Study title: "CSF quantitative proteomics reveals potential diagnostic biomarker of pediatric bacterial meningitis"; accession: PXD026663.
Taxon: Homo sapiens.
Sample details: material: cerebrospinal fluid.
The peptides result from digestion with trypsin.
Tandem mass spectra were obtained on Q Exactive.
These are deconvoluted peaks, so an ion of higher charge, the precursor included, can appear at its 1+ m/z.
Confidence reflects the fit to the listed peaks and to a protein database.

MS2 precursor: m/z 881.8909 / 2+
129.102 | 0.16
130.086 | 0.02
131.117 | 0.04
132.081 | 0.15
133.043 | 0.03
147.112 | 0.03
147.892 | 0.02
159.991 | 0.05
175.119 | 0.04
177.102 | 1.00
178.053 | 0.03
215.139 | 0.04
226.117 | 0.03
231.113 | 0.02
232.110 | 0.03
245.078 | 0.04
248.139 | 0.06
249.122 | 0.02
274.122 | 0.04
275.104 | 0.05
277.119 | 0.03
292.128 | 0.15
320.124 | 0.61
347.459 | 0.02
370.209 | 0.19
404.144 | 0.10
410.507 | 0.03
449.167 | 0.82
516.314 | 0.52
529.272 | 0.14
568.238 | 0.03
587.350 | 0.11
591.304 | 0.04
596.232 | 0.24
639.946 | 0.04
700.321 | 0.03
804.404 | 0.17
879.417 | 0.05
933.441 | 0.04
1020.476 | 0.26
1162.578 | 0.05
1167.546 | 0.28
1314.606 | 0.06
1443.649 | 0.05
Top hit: (+57.02)-FDEFFSEGC(+57.02)APGSKK (prob. 70%); FD(+57.02)EFFSEGC(+57.02)APGSKK (prob. 5%)
Measured neutral mass: 1761.767 Da
Ion assignments, taking the likeliest candidate: 147.112 y1 | 516.314 y5 | 587.350 y6 | 804.404 y8 | 933.441 y9 | 1020.476 y10 | 1167.546 y11 | 1314.606 y12 | 1443.649 y13 | 320.124 b2 | 449.167 b3 | 596.232 b4 | 129.102 y1-H2O | 130.086 y1-NH3 | 177.102 a1 | 292.128 a2 | 568.238 a4 | 226.117 int APG | 245.078 int DE | 249.122 int EF-CO | 277.119 int EF | 370.209 int PGSK | 133.043 immonium C(cam)